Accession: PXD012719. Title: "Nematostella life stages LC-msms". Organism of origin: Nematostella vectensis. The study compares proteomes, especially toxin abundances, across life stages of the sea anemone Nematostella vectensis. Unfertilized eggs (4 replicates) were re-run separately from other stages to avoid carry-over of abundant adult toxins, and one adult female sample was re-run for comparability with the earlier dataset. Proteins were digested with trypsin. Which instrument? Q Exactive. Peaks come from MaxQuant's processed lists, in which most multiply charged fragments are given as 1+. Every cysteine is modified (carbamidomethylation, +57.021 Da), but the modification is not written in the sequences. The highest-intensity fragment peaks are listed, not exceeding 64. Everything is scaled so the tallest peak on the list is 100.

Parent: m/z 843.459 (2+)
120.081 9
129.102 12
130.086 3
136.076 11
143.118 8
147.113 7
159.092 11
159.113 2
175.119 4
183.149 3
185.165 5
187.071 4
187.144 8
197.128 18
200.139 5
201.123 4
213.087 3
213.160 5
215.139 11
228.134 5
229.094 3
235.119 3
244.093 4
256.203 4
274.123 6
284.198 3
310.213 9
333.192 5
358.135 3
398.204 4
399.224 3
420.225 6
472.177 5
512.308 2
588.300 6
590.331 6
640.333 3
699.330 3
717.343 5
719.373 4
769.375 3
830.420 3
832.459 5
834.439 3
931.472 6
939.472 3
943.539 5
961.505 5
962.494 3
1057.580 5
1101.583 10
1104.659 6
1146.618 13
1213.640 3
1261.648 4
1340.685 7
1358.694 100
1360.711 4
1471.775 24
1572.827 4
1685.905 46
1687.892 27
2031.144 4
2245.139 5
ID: ITLPDGKEIEGLSWK
Conf.: 0.99
Monoisotopic mass: 1684.9036 Da
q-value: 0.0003
Stretches of unproven order: G6-K7, G11-L12
Fragment assignments: y1-H2O = 129.102, y1-NH3 = 130.086, y1 = 147.113, imm W = 159.092, internal EG = 187.071, a2 = 187.144, b2-H2O = 197.128, internal LS = 201.123, internal PD = 213.087, b2 = 215.139, b3-H2O = 310.213, y2 = 333.192, internal PDGK = 398.204, y3 = 420.225, y5 = 590.331, internal PDGKEI = 640.333, y6 = 719.373, y7 = 832.459, y8 = 961.505, y10 = 1146.618, y11 = 1261.648, y12-H2O = 1340.685, y12 = 1358.694, y13 = 1471.775, y14 = 1572.827, precursor = 1685.905